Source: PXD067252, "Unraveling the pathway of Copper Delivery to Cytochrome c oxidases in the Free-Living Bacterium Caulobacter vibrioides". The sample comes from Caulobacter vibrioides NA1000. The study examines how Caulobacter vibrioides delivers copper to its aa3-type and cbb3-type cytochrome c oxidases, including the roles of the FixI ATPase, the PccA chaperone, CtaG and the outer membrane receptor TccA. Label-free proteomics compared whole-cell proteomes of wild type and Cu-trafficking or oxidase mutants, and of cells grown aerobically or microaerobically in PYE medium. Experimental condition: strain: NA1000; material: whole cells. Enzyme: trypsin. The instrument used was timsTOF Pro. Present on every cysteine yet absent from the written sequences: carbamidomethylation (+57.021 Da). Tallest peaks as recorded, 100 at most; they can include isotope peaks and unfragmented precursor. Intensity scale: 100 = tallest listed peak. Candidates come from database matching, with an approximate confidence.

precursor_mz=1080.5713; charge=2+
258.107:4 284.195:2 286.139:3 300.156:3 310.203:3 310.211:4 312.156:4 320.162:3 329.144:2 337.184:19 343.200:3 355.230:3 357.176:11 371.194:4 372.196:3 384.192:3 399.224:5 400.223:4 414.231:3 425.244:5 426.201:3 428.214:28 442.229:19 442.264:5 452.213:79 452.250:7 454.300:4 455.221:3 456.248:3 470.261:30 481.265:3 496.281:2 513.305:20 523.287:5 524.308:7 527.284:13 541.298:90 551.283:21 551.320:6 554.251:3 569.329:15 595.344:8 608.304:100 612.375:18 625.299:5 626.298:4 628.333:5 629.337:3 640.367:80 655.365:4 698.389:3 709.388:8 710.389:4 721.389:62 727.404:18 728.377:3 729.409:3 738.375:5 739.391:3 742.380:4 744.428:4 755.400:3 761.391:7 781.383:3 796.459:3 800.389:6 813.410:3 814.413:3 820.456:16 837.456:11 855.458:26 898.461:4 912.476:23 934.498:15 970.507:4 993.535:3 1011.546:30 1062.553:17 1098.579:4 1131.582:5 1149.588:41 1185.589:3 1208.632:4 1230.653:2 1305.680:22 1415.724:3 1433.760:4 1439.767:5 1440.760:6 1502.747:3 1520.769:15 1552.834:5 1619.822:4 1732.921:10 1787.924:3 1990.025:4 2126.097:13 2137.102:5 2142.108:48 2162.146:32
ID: AVADALVSQGVSQNVLGVDW(kyn)K
Chance of being right: 90%
PTMs: oxidation to kynurenine on W20
Monoisotopic mass: 2159.1222 Da
Precursor mass error: +2.7 ppm
Share of listed intensity explained: 69%
Bonds covered: 17 of 20
Measured neutral mass: 2159.128 Da
Assignments: 258.11 [internal-ADA], 284.20 [internal-ALV], 286.14 [internal-VAD], 300.16 [internal-DAL], 320.16 [y2-NH3], 337.18 [y2], 357.18 [b4], 371.19 [internal-ADAL], 399.22 [internal-DALV], 428.21 [b5], 452.21 [y3], 513.31 [a6], 523.29 [b6-H2O], 541.30 [b6], 551.28 [y4], 608.30 [y5], 612.38 [a7], 640.37 [b7], 709.39 [b8-H2O], 710.39 [b8-H2O isotope], 721.39 [y6], 727.40 [b8], 820.46 [y7], 855.46 [b9], 912.48 [b10], 934.50 [y8], 993.54 [b11-H2O], 1011.55 [b11], 1062.55 [y9], 1098.58 [b12], 1131.58 [y10-H2O], 1149.59 [y10], 1208.63 [b13-H2O], 1230.65 [y11-H2O], 1305.68 [y12], 1415.72 [y13-H2O], 1502.75 [y14-H2O], 1520.77 [y14], 1552.83 [b16], 1732.92 [y16], 1990.03 [y19]